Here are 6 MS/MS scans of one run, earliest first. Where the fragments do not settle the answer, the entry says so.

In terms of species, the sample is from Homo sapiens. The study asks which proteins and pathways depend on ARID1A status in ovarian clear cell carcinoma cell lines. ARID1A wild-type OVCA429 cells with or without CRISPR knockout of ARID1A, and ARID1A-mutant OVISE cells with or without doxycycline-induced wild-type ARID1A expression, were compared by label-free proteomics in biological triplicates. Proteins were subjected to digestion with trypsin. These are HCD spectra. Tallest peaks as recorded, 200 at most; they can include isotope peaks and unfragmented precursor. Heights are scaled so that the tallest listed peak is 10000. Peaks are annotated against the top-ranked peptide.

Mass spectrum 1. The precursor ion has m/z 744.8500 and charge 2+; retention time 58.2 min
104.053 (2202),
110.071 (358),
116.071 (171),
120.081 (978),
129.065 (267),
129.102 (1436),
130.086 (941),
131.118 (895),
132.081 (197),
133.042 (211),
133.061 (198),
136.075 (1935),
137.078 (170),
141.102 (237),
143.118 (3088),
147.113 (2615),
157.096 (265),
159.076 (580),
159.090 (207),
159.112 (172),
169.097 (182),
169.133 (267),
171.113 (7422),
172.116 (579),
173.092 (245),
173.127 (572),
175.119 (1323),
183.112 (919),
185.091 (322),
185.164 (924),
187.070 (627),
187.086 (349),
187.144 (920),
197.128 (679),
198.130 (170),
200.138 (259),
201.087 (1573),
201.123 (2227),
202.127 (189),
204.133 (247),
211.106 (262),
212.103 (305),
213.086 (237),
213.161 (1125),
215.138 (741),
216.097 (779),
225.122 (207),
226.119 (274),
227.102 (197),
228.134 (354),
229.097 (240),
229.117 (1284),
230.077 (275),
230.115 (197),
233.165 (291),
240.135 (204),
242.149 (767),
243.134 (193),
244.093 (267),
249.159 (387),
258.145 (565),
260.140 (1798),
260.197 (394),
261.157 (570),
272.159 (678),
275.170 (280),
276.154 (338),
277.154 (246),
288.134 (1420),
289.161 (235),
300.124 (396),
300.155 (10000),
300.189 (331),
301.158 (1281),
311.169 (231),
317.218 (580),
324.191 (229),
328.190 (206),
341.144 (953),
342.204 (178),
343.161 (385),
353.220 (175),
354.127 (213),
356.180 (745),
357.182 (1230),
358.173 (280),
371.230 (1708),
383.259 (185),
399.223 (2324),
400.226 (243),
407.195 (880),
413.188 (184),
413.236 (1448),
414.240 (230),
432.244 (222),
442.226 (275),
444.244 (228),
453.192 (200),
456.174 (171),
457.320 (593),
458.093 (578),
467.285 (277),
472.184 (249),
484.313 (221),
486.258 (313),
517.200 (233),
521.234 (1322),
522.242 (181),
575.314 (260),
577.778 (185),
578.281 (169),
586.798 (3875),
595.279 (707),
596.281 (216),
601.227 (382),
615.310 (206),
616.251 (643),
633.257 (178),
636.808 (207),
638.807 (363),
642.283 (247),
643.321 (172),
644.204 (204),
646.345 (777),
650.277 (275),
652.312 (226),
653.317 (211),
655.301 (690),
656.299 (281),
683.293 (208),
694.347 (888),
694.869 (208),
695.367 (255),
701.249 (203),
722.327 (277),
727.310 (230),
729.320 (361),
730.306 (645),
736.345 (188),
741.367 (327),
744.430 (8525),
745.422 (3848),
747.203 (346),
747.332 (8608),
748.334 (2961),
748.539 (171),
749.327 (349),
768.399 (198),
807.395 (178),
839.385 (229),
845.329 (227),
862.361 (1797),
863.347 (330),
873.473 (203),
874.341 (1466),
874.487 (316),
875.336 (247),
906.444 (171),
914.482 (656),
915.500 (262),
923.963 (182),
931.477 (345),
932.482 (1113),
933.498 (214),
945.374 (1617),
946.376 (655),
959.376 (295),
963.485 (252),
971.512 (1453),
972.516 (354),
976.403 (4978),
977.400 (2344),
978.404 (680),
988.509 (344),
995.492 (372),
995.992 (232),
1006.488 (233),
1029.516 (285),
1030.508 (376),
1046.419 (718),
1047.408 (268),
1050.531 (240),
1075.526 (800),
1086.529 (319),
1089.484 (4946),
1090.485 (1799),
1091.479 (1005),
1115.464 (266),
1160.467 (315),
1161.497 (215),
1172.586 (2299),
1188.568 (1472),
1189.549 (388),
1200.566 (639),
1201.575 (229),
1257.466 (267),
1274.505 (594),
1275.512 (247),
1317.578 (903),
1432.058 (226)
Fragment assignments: 300.155 (b3); 747.332 (y6); 171.113 (b2); 976.403 (y8); 1089.484 (y9); 143.118 (a2); 748.334 (y6 M+1); 147.113 (y1); 977.400 (y8 M+1); 399.223 (b4); 201.123 (int. EV-CO); 104.053 (Imm-M); 1090.485 (y9 M+1); 862.361 (y7); 371.230 (a4); 201.087 (int. AE); 413.236 (int. AEVL); 129.102 (y1-H2O); 521.234 (y4); 229.117 (int. EV); 301.158 (b3 M+1); 213.161 (int. VL); 1091.479 (y9 M+2); 341.144 (int. PEN); 130.086 (y1-NH3); 185.164 (int. VL-CO); 407.195 (y3); 216.097 (int. EN-CO); 978.404 (y8 M+2); 272.159 (a3); 730.306 (y6-NH3); 172.116 (b2 M+1); 258.145 (y2-H2O); 343.161 (int. LND); 601.227 (int. PENME); 729.320 (y6-H2O); 228.134 (int. LN); 276.154 (y2); 185.091 (int. DP-CO); 959.376 (y8-NH3); 442.226 (int. VLND); 230.077 (int. ND); 650.277 (y5); 244.093 (int. EN); 211.106 (int. EV-H2O); 200.138 (int. LN-CO); 472.184 (int. PENM); 173.092 (int. AE-CO); 400.226 (b4 M+1); 213.086 (int. DP); 414.240 (int. AEVL M+1); 324.191 (int. EVL-H2O); 845.329 (y7-NH3); 227.102 (int. PE); 202.127 (int. EV-CO M+1); 522.242 (y4 M+1); 342.204 (int. EVL); 633.257 (y5-NH3); 456.174 (int. NDPE)
Putative peptide: VAEVLNDPENMEK at M+1 - 0.90
Share of listed intensity explained: 52%
Protein match: Kinesin light chain 1 (KLC1, Q07866)
Residues the ladder does not order: V1-A2

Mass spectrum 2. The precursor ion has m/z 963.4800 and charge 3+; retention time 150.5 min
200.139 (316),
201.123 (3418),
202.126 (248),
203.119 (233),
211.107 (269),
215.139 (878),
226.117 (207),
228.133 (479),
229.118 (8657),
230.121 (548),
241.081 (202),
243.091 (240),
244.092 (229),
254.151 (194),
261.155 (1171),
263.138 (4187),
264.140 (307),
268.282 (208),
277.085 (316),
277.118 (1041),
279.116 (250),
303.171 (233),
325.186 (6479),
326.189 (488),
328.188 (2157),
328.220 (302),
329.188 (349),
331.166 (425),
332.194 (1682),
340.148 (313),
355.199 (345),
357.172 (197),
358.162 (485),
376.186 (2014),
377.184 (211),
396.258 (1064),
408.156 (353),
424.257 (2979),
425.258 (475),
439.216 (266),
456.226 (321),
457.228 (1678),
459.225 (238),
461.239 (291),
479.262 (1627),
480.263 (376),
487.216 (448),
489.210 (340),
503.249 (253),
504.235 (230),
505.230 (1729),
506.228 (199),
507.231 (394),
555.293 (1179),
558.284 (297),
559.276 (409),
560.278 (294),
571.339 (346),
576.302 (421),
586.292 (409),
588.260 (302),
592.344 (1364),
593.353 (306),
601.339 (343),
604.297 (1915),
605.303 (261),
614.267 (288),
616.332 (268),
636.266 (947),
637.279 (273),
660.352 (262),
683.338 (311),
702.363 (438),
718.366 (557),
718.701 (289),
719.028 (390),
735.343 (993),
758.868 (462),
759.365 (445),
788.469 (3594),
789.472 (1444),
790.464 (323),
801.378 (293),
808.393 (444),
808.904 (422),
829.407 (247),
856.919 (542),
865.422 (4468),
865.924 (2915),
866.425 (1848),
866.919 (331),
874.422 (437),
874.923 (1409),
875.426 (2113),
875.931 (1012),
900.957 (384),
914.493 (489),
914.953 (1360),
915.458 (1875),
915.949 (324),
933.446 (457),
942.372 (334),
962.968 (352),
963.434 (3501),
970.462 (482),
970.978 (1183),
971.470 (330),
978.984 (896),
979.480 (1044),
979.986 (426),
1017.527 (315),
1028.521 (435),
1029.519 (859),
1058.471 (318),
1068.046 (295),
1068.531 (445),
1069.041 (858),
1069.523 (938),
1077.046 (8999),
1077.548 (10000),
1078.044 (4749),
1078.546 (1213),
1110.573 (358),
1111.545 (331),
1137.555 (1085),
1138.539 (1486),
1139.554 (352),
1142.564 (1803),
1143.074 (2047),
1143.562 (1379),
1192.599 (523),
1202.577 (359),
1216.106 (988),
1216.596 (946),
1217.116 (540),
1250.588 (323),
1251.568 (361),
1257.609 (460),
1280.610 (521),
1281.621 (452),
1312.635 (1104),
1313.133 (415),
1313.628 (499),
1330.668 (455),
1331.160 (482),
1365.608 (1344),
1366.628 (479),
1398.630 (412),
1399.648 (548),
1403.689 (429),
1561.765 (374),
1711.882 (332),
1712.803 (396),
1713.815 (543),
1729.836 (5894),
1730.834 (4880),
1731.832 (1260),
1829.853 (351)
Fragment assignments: 1077.548 (y19^2+ M+1); 1077.046 (y19^2+); 229.118 (b2); 325.186 (int. PVQ); 1729.836 (y15); 1730.834 (y15 M+1); 1078.044 (y19^2+ M+2); 865.422 (y15^2+); 788.469 (y7); 201.123 (a2); 424.257 (int. PVQV); 865.924 (y15^2+ M+1); 328.188 (b3); 1143.074 (y20^2+ M+1); 376.186 (int. VEF); 604.297 (b5); 915.458 (y16^2+ M+1); 866.425 (y15^2+ M+2); 1142.564 (y20^2+); 505.230 (int. EVEF); 332.194 (y3); 457.228 (b4); 479.262 (y4); 789.472 (y7 M+1); 592.344 (y5); 914.953 (y16^2+); 1731.832 (y15 M+2); 1078.546 (y19^2+ M+3); 261.155 (y2); 979.480 (y17^2+ M+1); 277.118 (int. EF); 735.343 (b6); 1216.106 (y21^2+); 978.984 (y17^2+); 1069.041 (y19-NH3^2+ M+1); 230.121 (b2 M+1); 1713.815 (y15-NH3 M+1); 856.919 (y15-NH3^2+); 1280.610 (y22^2+); 326.189 (int. PVQ M+1); 358.162 (int. EVE); 970.462 (y17-NH3^2+); 228.133 (int. VQ); 425.258 (int. PVQV M+1); 487.216 (int. EKND); 1068.531 (y19-NH3^2+); 808.393 (y14-NH3^2+); 702.363 (y12^2+); 1028.521 (y18^2+); 979.986 (y17^2+ M+2); 576.302 (a5); 586.292 (b5-H2O); 1712.803 (y15-NH3); 480.263 (y4 M+1); 408.156 (int. EFM); 329.188 (b3 M+1); 866.919 (y15^2+ M+3); 456.226 (int. MPVQ); 200.139 (int. VQ-CO); 1017.527 (y9); 340.148 (int. EVE-H2O); 1068.046 (y19-H2O^2+); 211.107 (b2-H2O); 439.216 (b4-H2O); 605.303 (b5 M+1); 279.116 (int. FM); 202.126 (a2 M+1)
Putative peptide: VEVEFMPVQVPNDEEKNDPVLFANK at M+1 - 0.90
Share of listed intensity explained: 69%
Protein match: Lysophosphatidylcholine acyltransferase 2 (LPCAT2, Q7L5N7)
Residues the ladder does not order: V1-E2, P11-D13, E14-K16, N17-D18, P19-V20, N24-K25

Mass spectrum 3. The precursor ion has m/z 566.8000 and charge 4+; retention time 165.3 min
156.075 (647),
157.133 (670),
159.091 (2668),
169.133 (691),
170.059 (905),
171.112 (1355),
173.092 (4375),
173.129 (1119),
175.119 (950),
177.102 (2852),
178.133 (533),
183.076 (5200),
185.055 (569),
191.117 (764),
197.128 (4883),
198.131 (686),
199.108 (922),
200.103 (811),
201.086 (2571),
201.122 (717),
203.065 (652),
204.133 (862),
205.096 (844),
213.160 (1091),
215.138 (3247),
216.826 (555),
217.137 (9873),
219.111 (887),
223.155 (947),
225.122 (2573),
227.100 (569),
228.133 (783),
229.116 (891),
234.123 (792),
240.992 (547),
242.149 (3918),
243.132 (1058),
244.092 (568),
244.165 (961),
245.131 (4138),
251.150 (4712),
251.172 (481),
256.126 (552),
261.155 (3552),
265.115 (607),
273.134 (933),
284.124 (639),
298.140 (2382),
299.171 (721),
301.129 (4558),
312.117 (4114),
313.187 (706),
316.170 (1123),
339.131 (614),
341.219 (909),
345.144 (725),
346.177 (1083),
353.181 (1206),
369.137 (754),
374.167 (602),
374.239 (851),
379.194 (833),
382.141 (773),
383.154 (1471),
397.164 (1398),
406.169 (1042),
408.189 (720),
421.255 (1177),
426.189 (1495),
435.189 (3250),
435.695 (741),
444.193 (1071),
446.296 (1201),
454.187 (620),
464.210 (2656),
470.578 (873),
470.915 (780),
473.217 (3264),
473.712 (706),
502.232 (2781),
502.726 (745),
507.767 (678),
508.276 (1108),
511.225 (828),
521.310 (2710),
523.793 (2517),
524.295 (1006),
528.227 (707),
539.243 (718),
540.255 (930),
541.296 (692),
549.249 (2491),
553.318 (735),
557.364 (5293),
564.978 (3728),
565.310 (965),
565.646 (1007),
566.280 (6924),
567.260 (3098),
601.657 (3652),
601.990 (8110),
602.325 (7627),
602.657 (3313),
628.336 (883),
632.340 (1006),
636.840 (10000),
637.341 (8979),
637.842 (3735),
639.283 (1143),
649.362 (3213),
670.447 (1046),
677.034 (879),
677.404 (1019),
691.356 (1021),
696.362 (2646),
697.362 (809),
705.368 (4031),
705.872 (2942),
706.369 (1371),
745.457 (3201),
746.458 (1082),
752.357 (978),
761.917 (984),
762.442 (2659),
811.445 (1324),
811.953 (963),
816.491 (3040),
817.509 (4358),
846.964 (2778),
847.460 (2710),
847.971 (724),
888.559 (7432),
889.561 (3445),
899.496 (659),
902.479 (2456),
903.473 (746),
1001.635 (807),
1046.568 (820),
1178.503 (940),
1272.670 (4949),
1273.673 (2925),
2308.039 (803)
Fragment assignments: 636.840 (y11^2+); 637.341 (y11^2+ M+1); 183.076 (b2-H2O); 1272.670 (y11); 173.092 (a2); 312.117 (b3-H2O); 705.368 (y12^2+); 637.842 (y11^2+ M+2); 564.978 (y15^3+); 261.155 (y3); 649.362 (y6); 705.872 (y12^2+ M+1); 1273.673 (y11 M+1); 846.964 (y15^2+); 521.310 (y5); 847.460 (y15^2+ M+1); 762.442 (y7); 696.362 (y12-H2O^2+); 201.086 (b2); 523.793 (y9^2+); 902.479 (y16-NH3^2+); 706.369 (y12^2+ M+2); 811.445 (y14^2+); 421.255 (int. AVLH); 508.276 (y13^3+); 565.646 (y15^3+ M+2); 524.295 (y9^2+ M+1); 632.340 (y6-NH3); 761.917 (y13^2+); 565.310 (y15^3+ M+1); 811.953 (y14^2+ M+1); 470.578 (y12^3+); 204.133 (y2); 374.239 (y4); 511.225 (int. HPEF); 1046.568 (y9); 228.133 (int. LGG); 470.915 (y12^3+ M+1); 299.171 (int. QAV); 313.187 (int. LQA); 541.296 (y14^3+); 899.496 (y8); 374.167 (int. PEF)
Putative peptide: EAELQAVLHPEFHIQFLGGK at M+1 - 0.60 or EAELQ(deam)AVLHPEFHIQFLGGK - 0.25
The 1 Da shift has two readings: isotope or deamidation.
Protein match: FAST kinase domain-containing protein 4 (TBRG4, Q969Z0)

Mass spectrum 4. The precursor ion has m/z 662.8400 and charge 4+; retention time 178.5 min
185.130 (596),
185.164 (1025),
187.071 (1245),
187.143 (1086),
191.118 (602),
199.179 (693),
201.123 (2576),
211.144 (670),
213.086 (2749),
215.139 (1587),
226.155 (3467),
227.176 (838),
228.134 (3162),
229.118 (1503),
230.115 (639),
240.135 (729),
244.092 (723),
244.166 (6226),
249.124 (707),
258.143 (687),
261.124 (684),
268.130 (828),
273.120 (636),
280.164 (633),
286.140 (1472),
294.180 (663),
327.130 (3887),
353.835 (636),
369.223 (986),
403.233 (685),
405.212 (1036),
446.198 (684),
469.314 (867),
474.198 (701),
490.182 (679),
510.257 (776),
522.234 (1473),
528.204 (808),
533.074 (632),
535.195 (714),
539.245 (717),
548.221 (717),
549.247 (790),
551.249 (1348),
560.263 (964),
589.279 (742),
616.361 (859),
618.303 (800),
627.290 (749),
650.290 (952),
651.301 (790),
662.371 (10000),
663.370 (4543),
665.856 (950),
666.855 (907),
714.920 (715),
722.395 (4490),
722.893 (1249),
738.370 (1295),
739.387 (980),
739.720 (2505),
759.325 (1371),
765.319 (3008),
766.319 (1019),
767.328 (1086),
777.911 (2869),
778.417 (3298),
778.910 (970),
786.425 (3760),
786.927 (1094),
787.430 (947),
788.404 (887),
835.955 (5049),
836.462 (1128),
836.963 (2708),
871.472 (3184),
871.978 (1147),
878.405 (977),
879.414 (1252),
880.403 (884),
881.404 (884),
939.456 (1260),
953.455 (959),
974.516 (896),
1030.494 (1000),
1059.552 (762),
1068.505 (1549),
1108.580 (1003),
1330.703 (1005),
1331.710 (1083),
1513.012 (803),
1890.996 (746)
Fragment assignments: 244.166 (y2); 835.955 (y14^2+); 722.395 (y12^2+); 327.130 (int. PDN); 786.425 (y13^2+); 226.155 (y2-H2O); 778.417 (y13-NH3^2+ M+1); 871.472 (y15^2+); 777.911 (y13-NH3^2+); 286.140 (b3); 759.325 (b7); 722.893 (y12^2+ M+1); 187.071 (b2); 871.978 (y15^2+ M+1); 836.462 (y14^2+ M+1); 786.927 (y13^2+ M+1); 1331.710 (y11 M+1); 1330.703 (y11); 665.856 (y11^2+); 787.430 (y13^2+ M+2); 974.516 (y8); 469.314 (y4); 268.130 (b3-H2O); 1059.552 (y18^2+); 627.290 (b6-H2O); 474.198 (int. FPDN); 258.143 (a3)
Putative peptide: EGVFPDNFAVQINELDKDFPKPK at M+1 - 0.90
Share of listed intensity explained: 40%
Protein match: CD2-associated protein (CD2AP, Q9Y5K6)
Residues the ladder does not order: E1-G2, F4-P5, D6-N7, N13-L15, D16-F19, P20-K21, P22-K23

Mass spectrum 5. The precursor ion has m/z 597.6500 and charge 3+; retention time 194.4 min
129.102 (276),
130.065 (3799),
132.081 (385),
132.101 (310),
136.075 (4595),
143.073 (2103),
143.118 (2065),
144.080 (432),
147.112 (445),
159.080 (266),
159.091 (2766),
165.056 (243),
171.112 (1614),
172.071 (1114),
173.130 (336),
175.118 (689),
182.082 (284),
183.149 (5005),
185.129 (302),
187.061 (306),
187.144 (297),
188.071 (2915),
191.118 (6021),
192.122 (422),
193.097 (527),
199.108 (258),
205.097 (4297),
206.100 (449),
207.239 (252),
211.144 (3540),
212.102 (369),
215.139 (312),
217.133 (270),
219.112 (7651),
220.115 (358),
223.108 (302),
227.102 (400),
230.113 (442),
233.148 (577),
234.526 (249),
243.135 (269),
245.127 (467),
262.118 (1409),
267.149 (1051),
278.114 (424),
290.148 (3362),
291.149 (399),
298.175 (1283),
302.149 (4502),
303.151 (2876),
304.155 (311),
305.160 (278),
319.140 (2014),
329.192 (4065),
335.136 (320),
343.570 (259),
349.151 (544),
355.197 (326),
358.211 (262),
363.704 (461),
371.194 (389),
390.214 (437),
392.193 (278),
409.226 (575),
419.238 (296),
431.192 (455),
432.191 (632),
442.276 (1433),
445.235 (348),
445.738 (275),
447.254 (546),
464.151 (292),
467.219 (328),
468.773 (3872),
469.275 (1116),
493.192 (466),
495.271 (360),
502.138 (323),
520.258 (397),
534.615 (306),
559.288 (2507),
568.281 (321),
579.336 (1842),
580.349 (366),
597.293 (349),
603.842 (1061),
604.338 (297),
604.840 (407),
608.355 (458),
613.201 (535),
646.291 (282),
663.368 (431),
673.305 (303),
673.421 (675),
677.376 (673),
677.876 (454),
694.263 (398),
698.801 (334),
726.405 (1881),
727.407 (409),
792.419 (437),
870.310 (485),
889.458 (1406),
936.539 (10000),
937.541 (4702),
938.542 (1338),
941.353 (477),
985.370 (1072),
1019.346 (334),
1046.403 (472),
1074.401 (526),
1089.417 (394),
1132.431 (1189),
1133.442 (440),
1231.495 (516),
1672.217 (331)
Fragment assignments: 936.539 (y8); 219.112 (b2); 191.118 (a2); 937.541 (y8 M+1); 329.192 (y3); 468.773 (y8^2+); 290.148 (b3); 319.140 (int. FGN); 726.405 (y6); 579.336 (y5); 442.276 (y4); 938.542 (y8 M+2); 469.275 (y8^2+ M+1); 603.842 (y11^2+); 175.118 (y1); 677.376 (y12^2+); 363.704 (y6^2+); 608.355 (int. PIFHI); 677.876 (y12^2+ M+1); 192.122 (a2 M+1); 727.407 (y6 M+1); 291.149 (b3 M+1); 495.271 (int. PIFH); 220.115 (b2 M+1); 358.211 (int. PIF)
Putative peptide: FAAFFGNVPIFHIPGR at M+1 - 0.75 or FAAFFGN(deam)VPIFHIPGR - 0.10
The 1 Da shift has two readings: isotope or deamidation.
Protein match: Pre-mRNA-splicing factor ATP-dependent RNA helicase PRP16 (DHX38, Q92620)

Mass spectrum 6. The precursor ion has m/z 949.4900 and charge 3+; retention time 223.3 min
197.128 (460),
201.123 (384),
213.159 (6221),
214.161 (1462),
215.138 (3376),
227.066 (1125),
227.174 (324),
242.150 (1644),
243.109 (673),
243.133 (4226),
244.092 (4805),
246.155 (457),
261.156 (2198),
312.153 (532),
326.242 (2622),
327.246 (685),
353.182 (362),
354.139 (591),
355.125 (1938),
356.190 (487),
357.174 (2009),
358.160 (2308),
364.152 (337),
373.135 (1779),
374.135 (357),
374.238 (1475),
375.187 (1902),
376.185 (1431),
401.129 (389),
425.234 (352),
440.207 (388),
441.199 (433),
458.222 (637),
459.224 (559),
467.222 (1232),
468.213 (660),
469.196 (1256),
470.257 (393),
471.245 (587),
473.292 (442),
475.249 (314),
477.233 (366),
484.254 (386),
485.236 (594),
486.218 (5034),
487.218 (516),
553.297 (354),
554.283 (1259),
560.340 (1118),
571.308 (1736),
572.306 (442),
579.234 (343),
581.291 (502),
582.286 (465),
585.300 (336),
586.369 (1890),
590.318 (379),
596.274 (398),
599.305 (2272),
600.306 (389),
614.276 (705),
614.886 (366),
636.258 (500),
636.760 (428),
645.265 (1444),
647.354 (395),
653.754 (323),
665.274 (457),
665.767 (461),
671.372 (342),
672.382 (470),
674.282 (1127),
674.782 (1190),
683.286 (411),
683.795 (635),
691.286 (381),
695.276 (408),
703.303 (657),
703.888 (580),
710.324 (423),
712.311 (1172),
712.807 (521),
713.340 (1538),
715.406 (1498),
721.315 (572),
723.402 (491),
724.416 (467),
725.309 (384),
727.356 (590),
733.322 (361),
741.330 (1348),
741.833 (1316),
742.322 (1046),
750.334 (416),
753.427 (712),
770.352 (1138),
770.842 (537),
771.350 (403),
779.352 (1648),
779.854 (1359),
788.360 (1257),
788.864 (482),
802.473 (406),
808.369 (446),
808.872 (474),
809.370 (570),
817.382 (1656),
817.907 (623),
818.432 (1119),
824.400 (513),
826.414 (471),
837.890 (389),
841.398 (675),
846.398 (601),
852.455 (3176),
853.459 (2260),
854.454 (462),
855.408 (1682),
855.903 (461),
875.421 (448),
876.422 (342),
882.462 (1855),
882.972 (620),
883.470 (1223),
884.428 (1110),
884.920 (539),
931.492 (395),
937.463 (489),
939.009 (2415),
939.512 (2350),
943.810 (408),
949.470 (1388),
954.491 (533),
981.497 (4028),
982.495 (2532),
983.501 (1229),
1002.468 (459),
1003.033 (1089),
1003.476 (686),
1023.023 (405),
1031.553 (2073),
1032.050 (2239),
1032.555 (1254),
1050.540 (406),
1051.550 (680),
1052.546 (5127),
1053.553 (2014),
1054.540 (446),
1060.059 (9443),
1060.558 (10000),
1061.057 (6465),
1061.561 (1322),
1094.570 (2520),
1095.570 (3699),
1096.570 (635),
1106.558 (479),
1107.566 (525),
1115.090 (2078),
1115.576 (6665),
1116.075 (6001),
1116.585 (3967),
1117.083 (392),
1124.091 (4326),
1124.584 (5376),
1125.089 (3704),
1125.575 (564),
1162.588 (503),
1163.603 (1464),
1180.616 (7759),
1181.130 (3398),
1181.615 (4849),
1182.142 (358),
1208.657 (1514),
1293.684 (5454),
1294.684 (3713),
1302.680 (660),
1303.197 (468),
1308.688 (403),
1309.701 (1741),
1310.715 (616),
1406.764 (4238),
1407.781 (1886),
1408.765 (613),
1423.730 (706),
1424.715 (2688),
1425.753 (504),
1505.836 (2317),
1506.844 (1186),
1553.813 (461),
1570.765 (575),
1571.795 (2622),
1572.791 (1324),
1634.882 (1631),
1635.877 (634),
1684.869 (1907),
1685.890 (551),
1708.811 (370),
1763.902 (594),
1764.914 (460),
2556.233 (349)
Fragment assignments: 1060.558 (y19^2+ M+1); 1060.059 (y19^2+); 1180.616 (y10); 1115.576 (y20-NH3^2+); 1061.057 (y19^2+ M+2); 1116.075 (y20-NH3^2+ M+1); 1293.684 (y11); 1124.584 (y20^2+ M+1); 1052.546 (y9); 486.218 (b4); 1181.615 (y10 M+1); 244.092 (int. DQ); 1124.091 (y20^2+); 1406.764 (y12); 243.133 (b2); 981.497 (y8); 1116.585 (y20-NH3^2+ M+2); 1294.684 (y11 M+1); 1125.089 (y20^2+ M+2); 215.138 (a2); 852.455 (y7); 982.495 (y8 M+1); 939.009 (y16^2+); 939.512 (y16^2+ M+1); 1505.836 (y13); 358.160 (b3); 599.305 (b5); 853.459 (y7 M+1); 1032.050 (y18^2+ M+1); 1115.090 (y20-H2O^2+); 1031.553 (y18^2+); 1053.553 (y9 M+1); 357.174 (int. DQL); 355.125 (int. EDQ-H2O); 586.369 (y5); 882.462 (y15^2+); 373.135 (int. EDQ); 571.308 (a5); 242.150 (int. QL); 1634.882 (y14); 715.406 (y6); 1061.561 (y19^2+ M+3); 469.196 (b4-NH3); 1032.555 (y18^2+ M+2); 983.501 (y8 M+2); 1506.844 (y13 M+1); 1003.033 (y17^2+); 753.427 (y13^2+); 1051.550 (y19-NH3^2+); 841.398 (b8); 243.109 (int. QGG); 468.213 (b4-H2O); 458.222 (a4); 485.236 (int. DQLQ); 1763.902 (y15); 727.356 (b6); 471.245 (int. LEEV); 703.888 (y12^2+); 487.218 (b4 M+1); 1162.588 (y10-H2O); 581.291 (b5-H2O); 356.190 (int. LQGG); 582.286 (b5-NH3); 1764.914 (y15 M+1); 246.155 (y2); 572.306 (a5 M+1); 710.324 (b6-NH3); 1023.023 (y18-NH3^2+); 647.354 (y11^2+); 470.257 (int. ELNL); 1117.083 (y20-NH3^2+ M+3); 600.306 (b5 M+1); 374.135 (int. EDQ M+1); 227.174 (int. IL)
Putative peptide: LEDQLQGGQLEEVILQAEHELNLAR at M+1 - 0.90
Share of listed intensity explained: 61%
Protein match: NADH dehydrogenase [ubiquinone] 1 alpha subcomplex subunit 5 (NDUFA5, Q16718)
Residues the ladder does not order: L1-E2, L21-L23, A24-R25
Another precursor seems to contribute: IVLFDTLLEEYSVLNK (2+), giving 213.159 (b2); 261.156 (y2); 326.242 (b3); 374.238 (y3); 560.340 (y5); 723.402 (y6); 802.473 (b7); 1094.570 (y9); 1423.730 (b12); 1635.877 (b14)